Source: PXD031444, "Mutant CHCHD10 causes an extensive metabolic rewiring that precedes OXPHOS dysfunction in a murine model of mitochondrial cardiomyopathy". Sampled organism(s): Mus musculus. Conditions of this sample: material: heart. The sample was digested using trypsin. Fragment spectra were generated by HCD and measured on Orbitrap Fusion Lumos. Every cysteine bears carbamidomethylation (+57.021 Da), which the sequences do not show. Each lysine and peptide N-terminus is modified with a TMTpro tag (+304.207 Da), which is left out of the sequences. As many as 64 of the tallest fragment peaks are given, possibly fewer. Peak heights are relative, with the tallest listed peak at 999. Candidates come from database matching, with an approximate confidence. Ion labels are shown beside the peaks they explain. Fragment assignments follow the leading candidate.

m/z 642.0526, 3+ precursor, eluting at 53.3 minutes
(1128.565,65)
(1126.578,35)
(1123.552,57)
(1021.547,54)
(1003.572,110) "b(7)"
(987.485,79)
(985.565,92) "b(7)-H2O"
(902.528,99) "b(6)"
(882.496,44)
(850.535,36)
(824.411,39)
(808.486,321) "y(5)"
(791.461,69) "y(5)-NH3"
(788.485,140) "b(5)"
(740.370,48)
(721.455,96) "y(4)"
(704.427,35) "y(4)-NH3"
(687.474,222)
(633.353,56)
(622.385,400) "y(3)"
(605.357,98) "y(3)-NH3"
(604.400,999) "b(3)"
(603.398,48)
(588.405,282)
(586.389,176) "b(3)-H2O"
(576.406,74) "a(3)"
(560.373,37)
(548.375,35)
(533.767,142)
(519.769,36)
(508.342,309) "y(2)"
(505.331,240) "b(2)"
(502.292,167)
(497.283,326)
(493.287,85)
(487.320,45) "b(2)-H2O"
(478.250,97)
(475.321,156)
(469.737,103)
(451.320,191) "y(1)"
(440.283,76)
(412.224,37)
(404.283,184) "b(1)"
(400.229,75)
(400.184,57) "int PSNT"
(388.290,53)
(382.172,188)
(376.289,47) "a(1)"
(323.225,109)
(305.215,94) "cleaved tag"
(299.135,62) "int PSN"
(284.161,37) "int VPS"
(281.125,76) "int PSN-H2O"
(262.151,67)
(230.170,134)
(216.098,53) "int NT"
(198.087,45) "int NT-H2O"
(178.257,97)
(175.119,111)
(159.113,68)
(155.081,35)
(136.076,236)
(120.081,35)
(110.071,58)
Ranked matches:
- VTVPSNTISVNGK (confident)
Mods: only the fixed ones; Error: +3.8 ppm; Protein: Cordon-bleu protein-like 1 (Cobll1, Q3UMF0); Residues: 1246-1258; Protein's organism: Mus musculus; Observed mass: 1923.136 Da
Likely also present: VALVYGQM(ox)NEPPGAR, charge 3, m/z 641.34; its peaks: y(1) 175.12, y(4) 400.23, b(2) 475.32, y(5) 497.28, b(3) 588.41, b(4) 687.47, y(7) 740.37, b(5) 850.54